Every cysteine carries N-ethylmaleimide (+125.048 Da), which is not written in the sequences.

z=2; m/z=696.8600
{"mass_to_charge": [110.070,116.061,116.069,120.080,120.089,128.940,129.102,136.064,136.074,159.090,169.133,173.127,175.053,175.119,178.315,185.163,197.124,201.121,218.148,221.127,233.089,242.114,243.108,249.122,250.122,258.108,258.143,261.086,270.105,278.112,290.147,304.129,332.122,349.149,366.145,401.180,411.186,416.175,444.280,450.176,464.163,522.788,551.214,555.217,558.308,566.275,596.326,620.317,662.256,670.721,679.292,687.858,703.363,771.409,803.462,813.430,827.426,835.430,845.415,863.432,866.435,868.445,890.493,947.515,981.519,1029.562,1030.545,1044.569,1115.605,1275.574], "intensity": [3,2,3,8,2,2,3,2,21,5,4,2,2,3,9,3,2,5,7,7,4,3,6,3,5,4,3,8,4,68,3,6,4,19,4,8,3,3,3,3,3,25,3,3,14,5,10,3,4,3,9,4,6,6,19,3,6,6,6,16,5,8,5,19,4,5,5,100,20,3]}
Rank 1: YNAPGSPLFLDAK
Assignment confidence: confident, 99%
Alternative assignments: none close
Mods: none
Backbone bonds with an ion: 6 of 12
Neutral mass: 1391.705 Da
Annotation: 1044.569 (y10), 278.112 (b2), 522.788 (y10(2+)), 136.074 (Y immonium), 1115.605 (y11), 803.462 (y7), 349.149 (b3), 947.515 (y9), 558.308 (y11(2+)), 120.080 (F immonium), 261.086 (b2-NH3), 218.148 (y2), 890.493 (y8), 201.121 (y2-NH3), 332.122 (b3-NH3), 687.858 (precursor-H2O(2+)), 129.102 (y1-H2O), 242.114 (PGS internal)

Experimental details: The study covers Yarrowia lipolytica and Rhodotorula toruloides. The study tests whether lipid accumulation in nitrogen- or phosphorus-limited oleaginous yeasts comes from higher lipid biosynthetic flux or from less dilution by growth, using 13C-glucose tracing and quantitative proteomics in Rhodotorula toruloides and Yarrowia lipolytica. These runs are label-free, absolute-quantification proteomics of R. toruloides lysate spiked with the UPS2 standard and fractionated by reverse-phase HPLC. Conditions of this sample: strain: IFO0880; material: cells; method: label-free data-dependent acquisition, Orbitrap Fusion Lumos. The protein sample was treated with trypsin for digestion. Fragmentation was done with HCD.